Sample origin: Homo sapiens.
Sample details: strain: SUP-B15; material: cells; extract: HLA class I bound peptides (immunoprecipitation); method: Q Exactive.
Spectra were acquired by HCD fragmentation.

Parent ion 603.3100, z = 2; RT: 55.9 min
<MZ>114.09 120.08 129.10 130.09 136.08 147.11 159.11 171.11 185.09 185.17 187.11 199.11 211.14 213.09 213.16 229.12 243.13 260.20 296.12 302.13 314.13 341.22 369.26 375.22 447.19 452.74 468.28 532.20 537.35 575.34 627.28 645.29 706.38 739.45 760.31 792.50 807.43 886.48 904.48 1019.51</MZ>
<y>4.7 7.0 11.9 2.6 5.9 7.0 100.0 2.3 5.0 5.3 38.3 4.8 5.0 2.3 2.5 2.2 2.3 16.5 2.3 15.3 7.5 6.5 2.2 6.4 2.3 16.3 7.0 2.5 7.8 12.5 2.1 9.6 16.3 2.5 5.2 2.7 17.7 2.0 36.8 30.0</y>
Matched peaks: [(147.11, "y1"), (260.20, "y2"), (375.22, "y3"), (575.34, "y5"), (706.38, "y6"), (807.43, "y7"), (904.48, "y8"), (452.74, "y8^2+"), (1019.51, "y9"), (187.11, "b2"), (302.13, "b3"), (129.10, "y1-H2O"), (130.09, "y1-NH3"), (886.48, "y8-H2O"), (159.11, "a2"), (171.11, "int. PT-CO"), (185.09, "int. DP-CO"), (199.11, "int. PT"), (213.09, "int. DP"), (229.12, "int. ID"), (296.12, "int. DPT-H2O"), (314.13, "int. DPT"), (447.19, "int. MSID"), (645.29, "int. PTMSID")]
Call: SVDPTMSIDLK
Chance of being right: 0.99
Modified residues: none
Theoretical neutral mass: 1204.6009 Da
Explained intensity: 84%
Bond coverage: 8 of 10